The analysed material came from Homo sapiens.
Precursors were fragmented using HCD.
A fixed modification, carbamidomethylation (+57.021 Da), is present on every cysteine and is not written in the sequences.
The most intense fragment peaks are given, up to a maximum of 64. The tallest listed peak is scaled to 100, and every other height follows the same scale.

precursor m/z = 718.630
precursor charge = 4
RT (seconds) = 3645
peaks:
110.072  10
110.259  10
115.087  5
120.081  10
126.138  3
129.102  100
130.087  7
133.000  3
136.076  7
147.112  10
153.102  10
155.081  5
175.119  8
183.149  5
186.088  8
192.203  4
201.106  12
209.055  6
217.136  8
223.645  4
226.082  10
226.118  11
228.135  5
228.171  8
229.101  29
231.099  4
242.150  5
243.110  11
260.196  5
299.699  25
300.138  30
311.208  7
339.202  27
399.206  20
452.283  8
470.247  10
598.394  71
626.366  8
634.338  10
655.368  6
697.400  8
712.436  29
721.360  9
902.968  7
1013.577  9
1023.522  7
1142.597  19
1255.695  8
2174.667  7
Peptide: VKPMAVAGANQYTFHLEATENPGALIK at M+1
ID confidence: fairly confident
Elemental formula: C129H204N34O38S; Calculated mass: 2869.4796 Da; Precursor neutral mass: 2870.491 Da (M+1 peak)
Marked peaks: 110.072 [immonium H] | 120.081 [immonium F] | 129.102 [y1-H2O] | 130.087 [y1-NH3] | 136.076 [immonium Y] | 147.112 [y1] | 226.118 [internal PGA] | 228.135 [internal VAG] | 228.171 [b2] | 242.150 [internal AVA] | 243.110 [internal GAN] | 260.196 [y2] | 299.699 [y6++] | 300.138 [internal PMA] | 339.202 [internal PGAL] | 399.206 [internal PMAV] | 598.394 [y6] | 626.366 [b6] | 697.400 [b7] | 712.436 [y7] | 1013.577 [y10] | 1023.522 [y18++] | 1142.597 [y11] | 1255.695 [y12]